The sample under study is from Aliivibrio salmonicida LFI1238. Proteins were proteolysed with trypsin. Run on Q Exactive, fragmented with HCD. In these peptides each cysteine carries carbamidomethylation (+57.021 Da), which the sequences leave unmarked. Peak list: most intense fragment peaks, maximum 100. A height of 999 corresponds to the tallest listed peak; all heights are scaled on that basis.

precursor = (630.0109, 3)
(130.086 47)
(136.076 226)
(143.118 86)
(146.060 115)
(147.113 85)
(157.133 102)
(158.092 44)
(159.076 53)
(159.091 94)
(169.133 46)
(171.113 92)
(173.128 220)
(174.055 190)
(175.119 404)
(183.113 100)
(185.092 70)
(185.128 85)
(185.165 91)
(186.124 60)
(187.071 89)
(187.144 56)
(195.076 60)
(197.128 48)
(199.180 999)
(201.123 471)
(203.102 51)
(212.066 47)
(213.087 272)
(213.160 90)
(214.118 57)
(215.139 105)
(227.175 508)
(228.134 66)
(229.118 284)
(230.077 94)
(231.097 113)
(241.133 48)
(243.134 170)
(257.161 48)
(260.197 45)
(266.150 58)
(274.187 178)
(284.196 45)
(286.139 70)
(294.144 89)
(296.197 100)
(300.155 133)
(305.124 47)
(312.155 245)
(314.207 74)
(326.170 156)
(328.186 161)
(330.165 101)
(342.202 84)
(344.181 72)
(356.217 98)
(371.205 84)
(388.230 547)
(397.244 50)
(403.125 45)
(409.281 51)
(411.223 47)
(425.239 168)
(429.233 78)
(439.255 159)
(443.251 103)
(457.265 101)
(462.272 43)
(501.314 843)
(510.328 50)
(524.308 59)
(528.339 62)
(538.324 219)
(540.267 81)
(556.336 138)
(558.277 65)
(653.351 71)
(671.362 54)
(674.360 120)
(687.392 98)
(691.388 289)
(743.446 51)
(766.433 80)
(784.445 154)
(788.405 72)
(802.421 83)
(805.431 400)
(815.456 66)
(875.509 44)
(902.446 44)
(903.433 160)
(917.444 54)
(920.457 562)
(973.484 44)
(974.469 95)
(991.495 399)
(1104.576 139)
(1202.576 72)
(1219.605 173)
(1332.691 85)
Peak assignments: 175.119 -> y1, 1104.576 -> y10, 1332.691 -> y12, 229.118 -> b2, 330.165 -> b3, 443.251 -> b4, 556.336 -> b5, 671.362 -> b6, 784.445 -> b7, 158.092 -> y1-NH3, 312.155 -> b3-H2O, 425.239 -> b4-H2O, 538.324 -> b5-H2O, 653.351 -> b6-H2O, 766.433 -> b7-H2O, 201.123 -> a2, 528.339 -> a5
Likeliest peptide: LDTILDIPVTISM(ox)EVGR 90%
PTMs: oxidation on M13
Chemical formula: C82H142N20O28S
Mass error: +4.5 ppm
Backbone bonds with an ion: 7 of 16
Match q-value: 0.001
Order taken from the database: L1-D2, P8-G16